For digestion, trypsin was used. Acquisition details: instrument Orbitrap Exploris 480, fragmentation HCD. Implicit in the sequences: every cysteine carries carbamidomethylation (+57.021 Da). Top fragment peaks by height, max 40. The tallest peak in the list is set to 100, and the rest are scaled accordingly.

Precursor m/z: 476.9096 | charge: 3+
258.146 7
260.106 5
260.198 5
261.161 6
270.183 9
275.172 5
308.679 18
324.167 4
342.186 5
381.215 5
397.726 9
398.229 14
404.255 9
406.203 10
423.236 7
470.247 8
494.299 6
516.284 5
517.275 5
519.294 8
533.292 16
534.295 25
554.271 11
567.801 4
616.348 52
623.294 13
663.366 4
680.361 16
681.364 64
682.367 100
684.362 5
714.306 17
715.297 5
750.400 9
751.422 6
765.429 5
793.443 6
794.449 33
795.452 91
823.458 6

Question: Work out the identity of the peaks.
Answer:
y2-NH3+	258.146
y2+	275.172
y5++	308.679
b3+	324.167
int. PLM	342.186
b4+	423.236
y4+	519.294
b5+	554.271
y5+	616.348
b6+	714.306

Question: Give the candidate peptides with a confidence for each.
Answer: VHSVMCVPLMQK (confident)

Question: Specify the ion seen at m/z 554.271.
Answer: m/z 554.271 corresponds to b5+, i.e. the first 5 residues (VHSVM), charge 1+.

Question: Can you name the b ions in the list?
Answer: b3, b4, b5 and b6.